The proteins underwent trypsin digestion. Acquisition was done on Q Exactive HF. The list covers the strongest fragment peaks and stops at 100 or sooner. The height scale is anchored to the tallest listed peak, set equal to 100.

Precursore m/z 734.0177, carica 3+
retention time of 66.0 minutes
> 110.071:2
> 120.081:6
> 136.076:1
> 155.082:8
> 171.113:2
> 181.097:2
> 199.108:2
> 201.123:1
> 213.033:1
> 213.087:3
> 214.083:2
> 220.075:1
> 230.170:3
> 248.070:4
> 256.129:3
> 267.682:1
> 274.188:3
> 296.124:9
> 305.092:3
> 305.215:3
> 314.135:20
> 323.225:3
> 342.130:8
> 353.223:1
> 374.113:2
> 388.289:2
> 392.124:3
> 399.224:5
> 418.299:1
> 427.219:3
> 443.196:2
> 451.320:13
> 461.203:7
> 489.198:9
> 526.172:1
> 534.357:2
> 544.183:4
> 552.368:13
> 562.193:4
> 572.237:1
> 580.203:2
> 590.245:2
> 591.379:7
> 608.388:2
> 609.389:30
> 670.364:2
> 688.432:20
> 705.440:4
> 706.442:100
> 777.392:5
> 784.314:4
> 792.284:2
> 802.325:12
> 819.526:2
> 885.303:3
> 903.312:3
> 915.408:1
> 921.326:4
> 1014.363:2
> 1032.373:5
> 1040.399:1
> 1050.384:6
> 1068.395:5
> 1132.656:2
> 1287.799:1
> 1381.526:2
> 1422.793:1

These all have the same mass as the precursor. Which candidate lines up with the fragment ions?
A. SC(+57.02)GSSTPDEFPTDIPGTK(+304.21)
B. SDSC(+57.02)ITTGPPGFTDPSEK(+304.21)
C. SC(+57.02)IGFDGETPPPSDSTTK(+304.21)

A. Looking at matched b and y ions, we get 14 for A, 1 for B and 3 for C.

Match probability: 0.99
Interpreted peaks:
706.442	y4+
609.389	y3+
688.432	y4-H2O+
314.135	TPD internal
451.320	y1+
552.368	y2+
489.198	PDEF internal
296.124	TPD-H2O internal
155.082	PG internal
342.130	PDE internal
461.203	FPTD internal
591.379	y3-H2O+
120.081	imm(F)
1050.384	b10-H2O+
1068.395	b10+
248.070	b2+
921.326	b9+
562.193	b6-H2O+
392.124	b4+
213.087	PD internal
903.312	b9-H2O+
305.092	b3+
256.129	PGT internal
305.215	intact tag
427.219	PTDI internal
181.097	TP-H2O internal
199.108	TP internal
171.113	TP-CO internal
374.113	b4-H2O+
819.526	y5+
580.203	b6+
534.357	y2-H2O+
792.284	b8+
1132.656	y8+
1381.526	b13+
267.682	y2-H2O++
1040.399	a10+
220.075	a2+